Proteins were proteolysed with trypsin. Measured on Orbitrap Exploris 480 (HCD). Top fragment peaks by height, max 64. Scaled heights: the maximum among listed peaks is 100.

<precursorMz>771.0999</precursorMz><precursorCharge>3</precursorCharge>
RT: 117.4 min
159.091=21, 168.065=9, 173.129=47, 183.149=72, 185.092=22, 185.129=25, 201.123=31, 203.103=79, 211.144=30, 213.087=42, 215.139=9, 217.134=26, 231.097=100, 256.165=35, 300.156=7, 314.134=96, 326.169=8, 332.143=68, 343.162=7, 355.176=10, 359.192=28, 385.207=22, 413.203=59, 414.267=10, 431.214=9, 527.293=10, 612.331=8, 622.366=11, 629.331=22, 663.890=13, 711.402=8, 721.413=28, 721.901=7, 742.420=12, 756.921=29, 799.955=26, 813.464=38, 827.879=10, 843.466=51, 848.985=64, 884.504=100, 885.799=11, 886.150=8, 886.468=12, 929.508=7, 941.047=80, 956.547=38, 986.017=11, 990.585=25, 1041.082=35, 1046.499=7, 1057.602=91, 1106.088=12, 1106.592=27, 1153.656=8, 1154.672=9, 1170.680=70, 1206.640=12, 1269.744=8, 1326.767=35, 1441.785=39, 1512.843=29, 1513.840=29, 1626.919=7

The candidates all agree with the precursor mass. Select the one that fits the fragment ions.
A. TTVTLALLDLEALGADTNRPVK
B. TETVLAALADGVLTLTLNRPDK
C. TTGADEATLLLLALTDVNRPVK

B (TETVLAALADGVLTLTLNRPDK).

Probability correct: 0.99
Interpreted peaks:
- y17^2+, 884.50
- b2, 231.10
- b3-H2O, 314.13
- y9, 1057.60
- y18^2+, 941.05
- a2, 203.10
- y10, 1170.68
- b3, 332.14
- y16^2+, 848.99
- b4-H2O, 413.20
- y7, 843.47
- internal TV-CO, 173.13
- b2-H2O, 213.09
- y13, 1441.79
- y8, 956.55
- y15^2+, 813.46
- y12, 1326.77
- internal LAA, 256.17
- y20^2+, 1041.08
- internal TV, 201.12
- y14^2+, 756.92
- y14 isotope, 1513.84
- y14, 1512.84
- y3, 359.19
- y13^2+, 721.41
- internal LA, 185.13
- y19^2+, 990.59
- internal DGVL, 385.21
- y5, 629.33
- y12^2+, 663.89
- y6, 742.42
- b4, 431.21
- internal LT, 215.14
- y11, 1269.74
- y10-NH3, 1153.66
- internal LAD, 300.16
- internal ADGV, 343.16